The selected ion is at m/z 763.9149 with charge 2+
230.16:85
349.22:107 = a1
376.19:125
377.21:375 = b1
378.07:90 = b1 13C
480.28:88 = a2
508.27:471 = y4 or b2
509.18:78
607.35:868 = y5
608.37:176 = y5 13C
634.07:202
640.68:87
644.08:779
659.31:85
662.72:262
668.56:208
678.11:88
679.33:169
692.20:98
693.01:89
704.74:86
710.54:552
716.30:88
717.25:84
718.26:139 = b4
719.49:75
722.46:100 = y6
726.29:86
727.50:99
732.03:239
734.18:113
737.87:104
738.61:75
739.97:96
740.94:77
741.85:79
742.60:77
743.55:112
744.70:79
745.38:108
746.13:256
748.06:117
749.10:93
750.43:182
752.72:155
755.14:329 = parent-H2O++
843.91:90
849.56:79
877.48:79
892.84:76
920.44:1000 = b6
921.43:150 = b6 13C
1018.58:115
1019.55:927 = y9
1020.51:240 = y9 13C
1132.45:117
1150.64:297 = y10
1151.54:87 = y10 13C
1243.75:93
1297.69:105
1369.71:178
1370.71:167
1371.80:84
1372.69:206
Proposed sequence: [TMT6plex]-FMPLSDVLYGR [0.99]
Modifications: a TMT 6/10/11-plex tag on the N-terminus | Chemical formula: C68[13C]4H112N15[15N]O18S | Calculated monoisotopic mass: 1525.8166 Da | Share of listed intensity explained: 45% | Bond coverage: 5 of 10 | Protein's organism: Homo sapiens

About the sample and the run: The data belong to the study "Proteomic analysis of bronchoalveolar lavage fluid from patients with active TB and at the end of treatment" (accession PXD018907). Sample source (organism): Homo sapiens. Sample details: material: bronchoalveolar lavage fluid supernatant; mixed groups: active TB pretreatment and end of treatment in one TMT set; extract: albumin and IgG depleted, C18 StageTip fractionated peptides; fraction: fraction 7. The digestion used trypsin. The instrument in this experiment was Orbitrap Fusion Lumos; ions were fragmented by CID. The fragment scans are low resolution (about ±0.5 m/z).